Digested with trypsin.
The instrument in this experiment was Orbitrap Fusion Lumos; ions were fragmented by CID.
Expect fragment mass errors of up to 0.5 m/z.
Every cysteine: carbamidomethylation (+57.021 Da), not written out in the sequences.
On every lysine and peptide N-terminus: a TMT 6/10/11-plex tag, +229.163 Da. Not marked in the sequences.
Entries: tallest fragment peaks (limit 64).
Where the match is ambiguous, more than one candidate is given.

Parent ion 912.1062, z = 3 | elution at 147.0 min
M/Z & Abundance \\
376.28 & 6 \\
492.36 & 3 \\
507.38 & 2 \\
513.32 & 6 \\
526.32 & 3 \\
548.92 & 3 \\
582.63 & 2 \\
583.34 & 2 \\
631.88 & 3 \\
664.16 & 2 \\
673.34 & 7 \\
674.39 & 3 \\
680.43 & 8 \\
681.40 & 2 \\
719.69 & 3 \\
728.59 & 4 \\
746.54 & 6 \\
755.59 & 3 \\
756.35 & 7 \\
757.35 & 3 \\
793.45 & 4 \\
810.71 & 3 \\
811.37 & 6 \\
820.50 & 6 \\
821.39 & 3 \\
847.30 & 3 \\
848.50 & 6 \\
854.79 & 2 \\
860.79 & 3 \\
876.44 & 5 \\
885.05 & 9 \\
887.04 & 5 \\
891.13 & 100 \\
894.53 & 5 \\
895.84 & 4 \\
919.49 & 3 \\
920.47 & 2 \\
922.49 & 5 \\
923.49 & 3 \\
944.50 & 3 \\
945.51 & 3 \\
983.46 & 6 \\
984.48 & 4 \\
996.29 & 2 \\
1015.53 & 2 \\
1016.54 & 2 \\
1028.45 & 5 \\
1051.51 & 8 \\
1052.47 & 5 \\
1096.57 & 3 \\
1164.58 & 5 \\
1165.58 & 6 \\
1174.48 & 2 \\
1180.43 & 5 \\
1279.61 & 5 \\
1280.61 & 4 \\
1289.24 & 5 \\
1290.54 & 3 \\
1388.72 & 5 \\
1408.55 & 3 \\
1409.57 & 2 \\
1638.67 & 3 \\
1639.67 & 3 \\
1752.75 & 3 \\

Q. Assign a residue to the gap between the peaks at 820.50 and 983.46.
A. The difference is 162.96, which corresponds to tyrosine (Y), residue mass 163.06.

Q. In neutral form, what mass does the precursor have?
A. The calculation (m/z − 1.00728) × 3 returns 2733.297 Da.

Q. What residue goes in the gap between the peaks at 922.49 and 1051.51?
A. Here the gap is 129.02, a match for glutamate (E) with its residue mass of 129.04.

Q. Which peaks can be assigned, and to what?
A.
- 376.28: y1
- 492.36: y5²⁺
- 513.32: y2
- 548.92: y6²⁺
- 673.34: y3
- 674.39: y3 iso1
- 680.43: b4
- 681.40: b4 iso1
- 793.45: b5
- 820.50: y4
- 821.39: y4 iso1
- 876.44: b13²⁺
- 922.49: b6
- 923.49: b6 iso1
- 983.46: y5
- 984.48: y5 iso1
- 1051.51: b7
- 1052.47: b7 iso1
- 1096.57: y6
- 1164.58: b8
- 1279.61: b9
- 1280.61: b9 iso1
- 1638.67: b12

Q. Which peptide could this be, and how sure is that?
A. SFTDLEELDETELYM(+15.99)CHK
Confidence in the match: 99%

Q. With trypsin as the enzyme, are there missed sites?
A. No missed cleavages.

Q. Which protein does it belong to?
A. Ubiquitin carboxyl-terminal hydrolase 3 (USP3, Q9Y6I4), residues 370 to 387.